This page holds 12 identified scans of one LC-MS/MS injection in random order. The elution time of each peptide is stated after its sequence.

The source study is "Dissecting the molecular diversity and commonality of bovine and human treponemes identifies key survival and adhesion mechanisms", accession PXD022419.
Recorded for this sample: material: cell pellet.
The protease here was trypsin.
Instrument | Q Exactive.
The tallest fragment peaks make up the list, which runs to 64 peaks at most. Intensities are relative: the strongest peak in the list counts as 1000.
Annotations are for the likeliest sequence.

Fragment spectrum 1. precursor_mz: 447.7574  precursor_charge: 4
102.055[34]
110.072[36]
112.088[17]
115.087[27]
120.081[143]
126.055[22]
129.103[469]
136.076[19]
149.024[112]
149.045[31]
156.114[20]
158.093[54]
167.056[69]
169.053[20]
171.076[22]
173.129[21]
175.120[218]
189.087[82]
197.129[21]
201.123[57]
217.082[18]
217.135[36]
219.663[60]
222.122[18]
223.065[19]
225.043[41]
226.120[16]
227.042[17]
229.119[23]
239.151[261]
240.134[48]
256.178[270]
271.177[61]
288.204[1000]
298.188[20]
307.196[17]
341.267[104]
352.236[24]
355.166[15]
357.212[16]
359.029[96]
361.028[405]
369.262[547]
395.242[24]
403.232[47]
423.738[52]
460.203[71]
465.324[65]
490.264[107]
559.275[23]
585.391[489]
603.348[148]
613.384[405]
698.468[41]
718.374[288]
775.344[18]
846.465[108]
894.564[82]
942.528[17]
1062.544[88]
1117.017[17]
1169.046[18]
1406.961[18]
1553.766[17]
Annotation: 175.12 (y1 +R), 288.20 (y2 +I), 403.23 (y3 +D), 490.26 (y4 +S), 603.35 (y5 +I), 718.37 (y6 +D), 846.47 (y7 +K), 423.74 (y7²⁺), 1062.54 (y9 +SE), 256.18 (b2 +VR), 369.26 (b3 +L), 613.38 (b5 +PF), 307.20 (b5²⁺), 158.09 (y1-NH3), 271.18 (y2-NH3), 239.15 (b2-NH3), 352.24 (b3-NH3), 298.19 (b5-H2O²⁺), 341.27 (a3), 585.39 (a5), 173.13 (internal-LS-CO), 189.09 (internal-SE-CO), 201.12 (internal-LS), 217.08 (internal-SE), 229.12 (internal-DI), 357.21 (internal-KDI), 460.20 (internal-SEKD), 102.06 (imm. E), 112.09 (imm. R-NH3), 120.08 (imm. F)
Plausible peptides: {"VRLPFLSEKDISDIR": "99%"}
tR = 54.8 min

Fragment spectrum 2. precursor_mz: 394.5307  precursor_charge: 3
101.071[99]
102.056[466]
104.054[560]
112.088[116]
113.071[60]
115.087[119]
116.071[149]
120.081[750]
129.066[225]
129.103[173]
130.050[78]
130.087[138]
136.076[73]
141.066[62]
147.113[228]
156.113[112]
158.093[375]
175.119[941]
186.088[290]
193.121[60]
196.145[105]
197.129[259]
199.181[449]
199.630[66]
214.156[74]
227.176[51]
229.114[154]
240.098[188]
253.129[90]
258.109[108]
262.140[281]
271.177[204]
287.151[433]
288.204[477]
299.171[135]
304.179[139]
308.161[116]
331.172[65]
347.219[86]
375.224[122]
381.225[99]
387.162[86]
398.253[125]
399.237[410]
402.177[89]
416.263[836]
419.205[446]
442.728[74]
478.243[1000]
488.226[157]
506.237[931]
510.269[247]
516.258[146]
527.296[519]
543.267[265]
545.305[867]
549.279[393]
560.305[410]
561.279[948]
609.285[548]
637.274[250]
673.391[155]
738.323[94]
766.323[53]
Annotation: 175.12 (y1 +R), 288.20 (y2 +I), 416.26 (y3 +Q), 545.31 (y4 +E), 304.18 (b2 +FR), 419.21 (b3 +D), 506.24 (b4 +S), 637.27 (b5 +M), 766.32 (b6 +E), 158.09 (y1-NH3), 271.18 (y2-NH3), 398.25 (y3-H2O), 399.24 (y3-NH3), 527.30 (y4-H2O), 287.15 (b2-NH3), 402.18 (b3-NH3), 488.23 (b4-H2O), 478.24 (a4), 609.29 (a5), 738.32 (a6), 240.10 (internal-EQ-H2O), 258.11 (internal-EQ), 101.07 (imm. Q), 102.06 (imm. E), 104.05 (imm. M), 112.09 (imm. R-NH3), 120.08 (imm. F)
Plausible peptides: {"FRDSMEQIR": "99%"}
tR = 28.7 min

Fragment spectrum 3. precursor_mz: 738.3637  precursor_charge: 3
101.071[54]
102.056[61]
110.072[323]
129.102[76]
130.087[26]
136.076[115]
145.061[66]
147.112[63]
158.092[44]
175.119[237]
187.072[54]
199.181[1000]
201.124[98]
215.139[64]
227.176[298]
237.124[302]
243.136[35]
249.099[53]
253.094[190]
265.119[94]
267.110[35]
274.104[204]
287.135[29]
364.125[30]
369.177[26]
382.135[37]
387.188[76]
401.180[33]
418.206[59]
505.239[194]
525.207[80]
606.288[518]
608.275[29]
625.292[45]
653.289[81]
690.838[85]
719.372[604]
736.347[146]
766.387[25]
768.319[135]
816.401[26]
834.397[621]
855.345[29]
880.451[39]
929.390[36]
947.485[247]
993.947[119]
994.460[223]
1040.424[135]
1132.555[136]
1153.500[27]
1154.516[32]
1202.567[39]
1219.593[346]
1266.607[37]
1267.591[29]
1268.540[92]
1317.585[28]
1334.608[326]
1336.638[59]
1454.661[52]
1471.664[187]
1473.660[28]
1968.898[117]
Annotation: 175.12 (y1 +R), 418.21 (y3 +NE), 505.24 (y4 +S), 606.29 (y5 +T), 719.37 (y6 +I), 834.40 (y7 +D), 947.49 (y8 +I), 1132.56 (y10 +GQ), 1219.59 (y11 +S), 1334.61 (y12 +D), 1471.66 (y13 +H), 736.35 (y13²⁺), 993.95 (y18²⁺), 227.18 (b2 +IL), 1266.61 (b12), 158.09 (y1-NH3), 287.14 (y2-NH3), 401.18 (y3-NH3), 1202.57 (y11-NH3), 1317.59 (y12-NH3), 1454.66 (y13-NH3), 1968.90 (y18-H2O), 625.29 (b12-NH3²⁺), 199.18 (a2), 145.06 (internal-SG), 187.07 (internal-GE), 201.12 (internal-LS), 215.14 (internal-IT), 243.14 (internal-EL), 249.10 (internal-EH-H2O), 253.09 (internal-HD), 267.11 (internal-EH), 274.10 (internal-SGE), 364.13 (internal-EHD-H2O), 382.14 (internal-EHD), 387.19 (internal-LSGE), 101.07 (imm. Q), 102.06 (imm. E), 110.07 (imm. H)
Plausible peptides: {"ILSGELEHDSGQIDITSNER": "99%"}
tR = 44.7 min

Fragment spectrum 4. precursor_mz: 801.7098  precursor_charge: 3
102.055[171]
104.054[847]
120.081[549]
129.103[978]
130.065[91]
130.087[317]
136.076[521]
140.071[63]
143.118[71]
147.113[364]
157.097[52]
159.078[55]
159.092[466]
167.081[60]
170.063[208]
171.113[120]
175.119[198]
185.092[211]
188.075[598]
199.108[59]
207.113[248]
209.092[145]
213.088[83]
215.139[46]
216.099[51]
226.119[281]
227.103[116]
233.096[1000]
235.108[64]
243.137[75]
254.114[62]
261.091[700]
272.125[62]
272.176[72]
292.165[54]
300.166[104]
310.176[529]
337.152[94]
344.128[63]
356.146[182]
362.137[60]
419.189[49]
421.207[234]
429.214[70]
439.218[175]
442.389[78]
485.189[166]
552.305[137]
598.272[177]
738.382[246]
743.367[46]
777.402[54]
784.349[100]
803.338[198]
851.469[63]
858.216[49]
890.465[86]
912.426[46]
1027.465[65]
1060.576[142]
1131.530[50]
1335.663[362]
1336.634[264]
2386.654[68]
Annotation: 147.11 (y1 +K), 310.18 (y2 +Y), 439.22 (y3 +E), 552.31 (y4 +L), 738.38 (y5 +W), 851.47 (y6 +L), 1335.66 (y10), 261.09 (b2 +ME), 362.14 (b3 +T), 129.10 (y1-H2O), 130.09 (y1-NH3), 292.17 (y2-H2O), 421.21 (y3-H2O), 344.13 (b3-H2O), 233.10 (a2), 199.11 (internal-PE-CO), 207.11 (internal-SF-CO), 209.09 (internal-PE-H2O), 215.14 (internal-EL-CO), 227.10 (internal-PE), 235.11 (internal-SF), 243.14 (internal-EL), 356.15 (internal-PEE), 429.21 (internal-ELW), 485.19 (internal-PEEE), 598.27 (internal-PEEEL), 784.35 (internal-PEEELW), 102.06 (imm. E), 104.05 (imm. M), 120.08 (imm. F), 136.08 (imm. Y), 159.09 (imm. W)
Plausible peptides: {"METTSFENKPEEELWLEYK": "99%"}
tR = 57.5 min

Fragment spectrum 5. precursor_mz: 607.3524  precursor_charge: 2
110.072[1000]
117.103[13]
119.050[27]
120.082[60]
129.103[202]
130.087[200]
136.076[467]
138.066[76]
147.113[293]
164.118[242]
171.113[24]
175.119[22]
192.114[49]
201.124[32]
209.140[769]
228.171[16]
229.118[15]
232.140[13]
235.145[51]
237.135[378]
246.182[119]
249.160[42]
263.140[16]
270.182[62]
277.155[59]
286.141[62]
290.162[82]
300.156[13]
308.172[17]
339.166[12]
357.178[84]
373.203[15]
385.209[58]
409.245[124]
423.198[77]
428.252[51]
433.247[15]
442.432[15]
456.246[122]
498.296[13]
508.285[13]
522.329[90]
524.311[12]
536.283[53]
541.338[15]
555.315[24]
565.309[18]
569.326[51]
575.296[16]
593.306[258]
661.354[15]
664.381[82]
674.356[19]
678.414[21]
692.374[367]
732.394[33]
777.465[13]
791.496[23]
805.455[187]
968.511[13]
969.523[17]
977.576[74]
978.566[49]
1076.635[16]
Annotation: 147.11 (y1 +K), 246.18 (y2 +V), 409.25 (y3 +Y), 522.33 (y4 +L), 678.41 (y6 +GV), 791.50 (y7 +L), 977.58 (y9 +AD), 1076.64 (y10 +V), 237.14 (b2 +HV), 308.17 (b3 +A), 423.20 (b4 +D), 536.28 (b5 +L), 593.31 (b6 +G), 692.37 (b7 +V), 805.46 (b8 +L), 968.51 (b9 +Y), 129.10 (y1-H2O), 130.09 (y1-NH3), 228.17 (y2-H2O), 290.16 (b3-H2O), 575.30 (b6-H2O), 674.36 (b7-H2O), 209.14 (a2), 508.29 (a5), 565.31 (a6), 664.38 (a7), 777.47 (a8), 171.11 (internal-VA), 201.12 (internal-DL-CO), 229.12 (internal-DL), 235.15 (internal-YV-CO), 249.16 (internal-LY-CO), 263.14 (internal-YV), 270.18 (internal-LGV), 277.16 (internal-LY), 286.14 (internal-VAD), 300.16 (internal-ADL), 357.18 (internal-ADLG), 385.21 (internal-DLGV), 433.25 (internal-GVLY), 110.07 (imm. H), 136.08 (imm. Y)
Plausible peptides: {"HVADLGVLYVK": "99%"}
tR = 44.9 min

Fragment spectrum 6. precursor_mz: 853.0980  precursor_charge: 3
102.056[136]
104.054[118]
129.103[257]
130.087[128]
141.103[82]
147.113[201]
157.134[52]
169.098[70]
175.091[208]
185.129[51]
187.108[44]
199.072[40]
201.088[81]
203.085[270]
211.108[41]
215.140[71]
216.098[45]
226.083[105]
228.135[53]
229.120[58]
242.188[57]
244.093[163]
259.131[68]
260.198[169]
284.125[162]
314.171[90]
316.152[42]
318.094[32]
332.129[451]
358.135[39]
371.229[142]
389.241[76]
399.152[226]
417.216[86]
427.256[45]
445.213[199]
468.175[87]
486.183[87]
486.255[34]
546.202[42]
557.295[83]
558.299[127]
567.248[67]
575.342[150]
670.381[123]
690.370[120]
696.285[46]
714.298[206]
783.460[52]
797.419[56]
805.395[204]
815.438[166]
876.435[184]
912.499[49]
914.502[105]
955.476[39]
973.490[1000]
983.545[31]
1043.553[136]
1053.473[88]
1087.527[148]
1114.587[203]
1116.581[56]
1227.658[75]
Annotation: 147.11 (y1 +K), 260.20 (y2 +I), 389.24 (y3 +E), 575.34 (y5 +SV), 690.37 (y6 +D), 805.40 (y7 +D), 876.44 (y8 +A), 973.49 (y9 +P), 1087.53 (y10 +N), 203.09 (b2 +MA), 332.13 (b3 +E), 445.21 (b4 +I), 558.30 (b5 +L), 815.44 (b7 +KE), 914.50 (b8 +V), 1043.55 (b9 +E), 1114.59 (b10 +A), 1227.66 (b11 +L), 129.10 (y1-H2O), 130.09 (y1-NH3), 242.19 (y2-H2O), 371.23 (y3-H2O), 955.48 (y9-H2O), 797.42 (b7-H2O), 175.09 (a2), 417.22 (a4), 141.10 (internal-PA-CO), 157.13 (internal-AL-CO), 169.10 (internal-PA), 185.13 (internal-AL), 187.11 (internal-SV), 201.09 (internal-AE), 211.11 (internal-EV-H2O), 216.10 (internal-NE-CO), 226.08 (internal-NE-H2O), 228.14 (internal-LN), 229.12 (internal-EV), 244.09 (internal-NE), 284.13 (internal-PAD), 314.17 (internal-AEI), 316.15 (internal-SVE), 318.09 (internal-DDS), 358.14 (internal-NEN), 399.15 (internal-PADD), 427.26 (internal-AEIL), 486.18 (internal-PADDS), 486.26 (internal-KEVE), 102.06 (imm. E), 104.05 (imm. M)
Plausible peptides: {"MAEILKEVEALNENPADDSVEIK": "99%"}
tR = 65.3 min

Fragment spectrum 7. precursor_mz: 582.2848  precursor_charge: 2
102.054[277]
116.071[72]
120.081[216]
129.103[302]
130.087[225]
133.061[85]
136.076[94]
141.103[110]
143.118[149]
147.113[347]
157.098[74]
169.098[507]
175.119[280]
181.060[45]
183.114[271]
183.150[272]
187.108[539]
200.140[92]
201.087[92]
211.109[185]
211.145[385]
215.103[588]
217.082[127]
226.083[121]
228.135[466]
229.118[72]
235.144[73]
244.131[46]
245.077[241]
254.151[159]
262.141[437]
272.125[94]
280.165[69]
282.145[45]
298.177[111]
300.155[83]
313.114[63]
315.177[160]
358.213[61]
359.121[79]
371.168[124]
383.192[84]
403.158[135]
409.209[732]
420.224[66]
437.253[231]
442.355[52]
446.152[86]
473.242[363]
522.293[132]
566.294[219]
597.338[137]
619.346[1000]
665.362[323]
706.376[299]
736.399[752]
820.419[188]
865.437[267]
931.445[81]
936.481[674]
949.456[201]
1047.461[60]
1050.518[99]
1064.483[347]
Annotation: 147.11 (y1 +K), 262.14 (y2 +D), 409.21 (y3 +F), 522.29 (y4 +L), 619.35 (y5 +P), 706.38 (y6 +S), 820.42 (y7 +N), 949.46 (y8 +E), 1064.48 (y9 +D), 215.10 (b2 +VD), 129.10 (y1-H2O), 130.09 (y1-NH3), 244.13 (y2-H2O), 931.45 (y8-H2O), 1047.46 (y9-NH3), 187.11 (a2), 280.17 (internal-SPL-H2O), 298.18 (internal-SPL), 358.21 (internal-PLF), 359.12 (internal-DEN), 446.15 (internal-DENS), 473.24 (internal-PLFD), 102.05 (imm. E), 120.08 (imm. F)
Plausible peptides: {"VDENSPLFDK": "99%"}
Further peaks fit a co-eluting peptide: LNAEAVEYVR [z=2] - 175.12 (y1), 228.14 (b2), 437.25 (y3), 566.29 (y4), 665.36 (y5), 736.40 (y6), 865.44 (y7), 936.48 (y8), 1050.52 (y9)
tR = 39.5 min

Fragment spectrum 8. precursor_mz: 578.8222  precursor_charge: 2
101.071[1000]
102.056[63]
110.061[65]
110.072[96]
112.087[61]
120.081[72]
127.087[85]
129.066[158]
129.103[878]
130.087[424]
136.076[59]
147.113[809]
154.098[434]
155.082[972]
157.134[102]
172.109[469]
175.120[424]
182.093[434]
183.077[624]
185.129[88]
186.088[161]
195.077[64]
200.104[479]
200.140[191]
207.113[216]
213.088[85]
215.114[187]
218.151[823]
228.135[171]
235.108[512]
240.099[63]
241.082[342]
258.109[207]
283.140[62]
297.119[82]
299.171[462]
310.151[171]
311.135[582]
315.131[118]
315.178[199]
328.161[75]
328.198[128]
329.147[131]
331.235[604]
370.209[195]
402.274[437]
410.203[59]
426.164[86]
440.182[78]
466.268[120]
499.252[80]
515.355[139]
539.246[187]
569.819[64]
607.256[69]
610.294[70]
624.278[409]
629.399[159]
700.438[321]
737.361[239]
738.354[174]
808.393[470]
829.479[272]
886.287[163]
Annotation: 147.11 (y1 +K), 218.15 (y2 +A), 331.24 (y3 +L), 402.27 (y4 +A), 515.36 (y5 +L), 629.40 (y6 +N), 700.44 (y7 +A), 829.48 (y8 +E), 200.10 (b2 +QA), 328.16 (b3 +Q), 129.10 (y1-H2O), 130.09 (y1-NH3), 200.14 (y2-H2O), 182.09 (b2-H2O), 183.08 (b2-NH3), 310.15 (b3-H2O), 311.14 (b3-NH3), 440.18 (b4-NH3), 624.28 (b6-H2O), 737.36 (b7-H2O), 808.39 (b8-H2O), 101.07 (a1), 172.11 (a2), 569.82 (p-H2O²⁺), 157.13 (internal-LA-CO), 185.13 (internal-LA), 186.09 (internal-AN), 228.14 (internal-NL), 240.10 (internal-QE-H2O), 258.11 (internal-QE), 297.12 (internal-EAN-H2O), 299.17 (internal-ANL), 315.13 (internal-EAN), 329.15 (internal-AQE), 370.21 (internal-ANLA), 102.06 (imm. E)
Plausible peptides: {"QAQEANLALAK": "99%"}
tR = 30.3 min

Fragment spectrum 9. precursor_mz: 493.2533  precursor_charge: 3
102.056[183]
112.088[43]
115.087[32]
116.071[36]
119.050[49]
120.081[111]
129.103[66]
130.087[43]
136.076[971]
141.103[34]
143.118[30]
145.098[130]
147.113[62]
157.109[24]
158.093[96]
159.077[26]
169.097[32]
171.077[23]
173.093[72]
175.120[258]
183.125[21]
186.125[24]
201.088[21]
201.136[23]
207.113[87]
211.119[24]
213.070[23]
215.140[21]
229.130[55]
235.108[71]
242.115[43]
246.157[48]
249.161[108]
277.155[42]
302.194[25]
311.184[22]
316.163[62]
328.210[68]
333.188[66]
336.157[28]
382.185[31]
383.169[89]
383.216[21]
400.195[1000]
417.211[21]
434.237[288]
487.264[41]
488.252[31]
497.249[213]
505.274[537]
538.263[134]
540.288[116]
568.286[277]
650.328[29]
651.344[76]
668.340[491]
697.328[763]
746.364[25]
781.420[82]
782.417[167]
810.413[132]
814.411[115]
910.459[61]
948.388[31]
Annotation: 175.12 (y1 +R), 246.16 (y2 +A), 333.19 (y3 +S), 434.24 (y4 +T), 505.27 (y5 +A), 668.34 (y6 +Y), 781.42 (y7 +L), 910.46 (y8 +E), 400.20 (b4), 497.25 (b5 +P), 568.29 (b6 +A), 697.33 (b7 +E), 810.41 (b8 +L), 157.11 (y1-H2O), 158.09 (y1-NH3), 229.13 (y2-NH3), 316.16 (y3-NH3), 417.21 (y4-NH3), 487.26 (y5-H2O), 488.25 (y5-NH3), 650.33 (y6-H2O), 211.12 (b2-NH3), 382.19 (b4-H2O), 383.17 (b4-NH3), 540.29 (a6), 782.42 (a8), 141.10 (internal-PA-CO), 159.08 (internal-SA), 169.10 (internal-PA), 201.09 (internal-AE), 207.11 (internal-YA-CO), 235.11 (internal-YA), 249.16 (internal-LY-CO), 277.16 (internal-LY), 102.06 (imm. E), 112.09 (imm. R-NH3), 136.08 (imm. Y)
Plausible peptides: {"RAGDPAELYATSAR": "99%"}
Further peaks fit a co-eluting peptide: TAYIYAER [z=2] - 173.09 (b2), 336.16 (b3), 538.26 (y4), 651.34 (y5), 814.41 (y6)
tR = 32.3 min

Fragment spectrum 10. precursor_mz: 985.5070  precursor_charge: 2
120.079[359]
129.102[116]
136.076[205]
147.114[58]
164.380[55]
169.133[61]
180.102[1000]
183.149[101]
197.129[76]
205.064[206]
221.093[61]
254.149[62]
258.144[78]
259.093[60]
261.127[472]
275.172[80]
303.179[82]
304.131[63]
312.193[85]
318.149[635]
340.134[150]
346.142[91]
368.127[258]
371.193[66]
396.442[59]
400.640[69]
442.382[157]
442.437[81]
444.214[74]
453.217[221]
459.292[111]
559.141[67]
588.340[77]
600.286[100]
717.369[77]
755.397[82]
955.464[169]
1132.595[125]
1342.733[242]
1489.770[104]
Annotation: 147.11 (y1 +K), 275.17 (y2 +Q), 459.29 (y4 +AL), 588.34 (y5 +E), 717.37 (y6 +E), 1132.60 (y10), 1342.73 (y12 +PI), 1489.77 (y13 +F), 261.13 (b2 +LM(+15.99)), 318.15 (b3 +G), 129.10 (y1-H2O), 258.14 (y2-NH3), 197.13 (b2-CH4SO), 254.15 (b3-CH4SO), 205.06 (internal-M(+15.99)G), 221.09 (internal-GY), 259.09 (internal-EE), 312.19 (internal-PIT), 368.13 (internal-M(+15.99)GY), 120.08 (imm. F), 136.08 (imm. Y)
Plausible peptides: {"LM(+15.99)GYFPITNSLEEALQK": "99%"}
tR = 70.9 min

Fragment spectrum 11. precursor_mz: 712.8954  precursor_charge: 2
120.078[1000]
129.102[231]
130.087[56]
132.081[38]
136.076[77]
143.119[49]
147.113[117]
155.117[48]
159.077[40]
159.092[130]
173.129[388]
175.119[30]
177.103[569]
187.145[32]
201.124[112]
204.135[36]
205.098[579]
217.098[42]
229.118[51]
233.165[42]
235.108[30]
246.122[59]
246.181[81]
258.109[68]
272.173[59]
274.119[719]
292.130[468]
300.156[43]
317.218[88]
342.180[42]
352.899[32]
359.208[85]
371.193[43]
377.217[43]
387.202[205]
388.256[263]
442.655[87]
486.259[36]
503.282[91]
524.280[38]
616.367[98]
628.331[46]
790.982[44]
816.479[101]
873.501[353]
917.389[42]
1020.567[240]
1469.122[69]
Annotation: 147.11 (y1 +K), 246.18 (y2 +V), 317.22 (y3 +A), 388.26 (y4 +A), 503.28 (y5 +D), 616.37 (y6 +L), 816.48 (y8 +SI), 873.50 (y9 +G), 1020.57 (y10 +F), 205.10 (b2 +GF), 292.13 (b3 +S), 129.10 (y1-H2O), 130.09 (y1-NH3), 486.26 (y5-NH3), 274.12 (b3-H2O), 387.20 (b4-H2O), 177.10 (a2), 173.13 (internal-SI-CO), 201.12 (internal-SI), 217.10 (internal-FS-H2O), 229.12 (internal-LD), 235.11 (internal-FS), 258.11 (internal-DAA), 300.16 (internal-LDA), 371.19 (internal-LDAA)
Plausible peptides: {"GFSIFGSILDAAVK": "99%"}
tR = 79.3 min

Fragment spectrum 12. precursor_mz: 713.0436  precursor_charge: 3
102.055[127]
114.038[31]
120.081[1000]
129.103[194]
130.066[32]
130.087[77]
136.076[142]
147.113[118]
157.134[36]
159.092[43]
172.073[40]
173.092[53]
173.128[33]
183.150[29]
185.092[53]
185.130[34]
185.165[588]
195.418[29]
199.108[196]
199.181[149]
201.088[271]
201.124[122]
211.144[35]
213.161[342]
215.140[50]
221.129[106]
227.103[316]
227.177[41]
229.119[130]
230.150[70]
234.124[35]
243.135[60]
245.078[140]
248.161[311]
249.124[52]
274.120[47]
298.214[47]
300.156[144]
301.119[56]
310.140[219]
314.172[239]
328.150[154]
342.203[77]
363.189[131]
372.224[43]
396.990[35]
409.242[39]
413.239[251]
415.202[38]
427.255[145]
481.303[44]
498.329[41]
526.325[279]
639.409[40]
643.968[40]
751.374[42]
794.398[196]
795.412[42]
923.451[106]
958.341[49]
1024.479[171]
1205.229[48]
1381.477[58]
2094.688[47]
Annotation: 147.11 (y1 +K), 248.16 (y2 +T), 363.19 (y3 +D), 794.40 (y7), 923.45 (y8 +E), 213.16 (b2 +IV), 342.20 (b3 +E), 413.24 (b4 +A), 526.33 (b5 +L), 639.41 (b6 +L), 129.10 (y1-H2O), 130.09 (y1-NH3), 230.15 (y2-H2O), 173.09 (y3-H2O²⁺), 185.17 (a2), 498.33 (a5), 157.13 (internal-AL-CO), 172.07 (internal-GN), 183.15 (internal-LP-CO), 185.13 (internal-AL), 199.11 (internal-PE-CO), 199.18 (internal-LL-CO), 201.09 (internal-EA), 201.12 (internal-VE-CO), 211.14 (internal-LP), 221.13 (internal-TF-CO), 227.10 (internal-PE), 227.18 (internal-LL), 229.12 (internal-VE), 249.12 (internal-TF), 298.21 (internal-ALL), 300.16 (internal-VEA), 310.14 (internal-PET-H2O), 314.17 (internal-EAL), 328.15 (internal-PET), 427.26 (internal-EALL), 102.06 (imm. E), 120.08 (imm. F)
Plausible peptides: {"IVEALLPETFTEGNFLDTK": "99%"}
tR = 74.2 min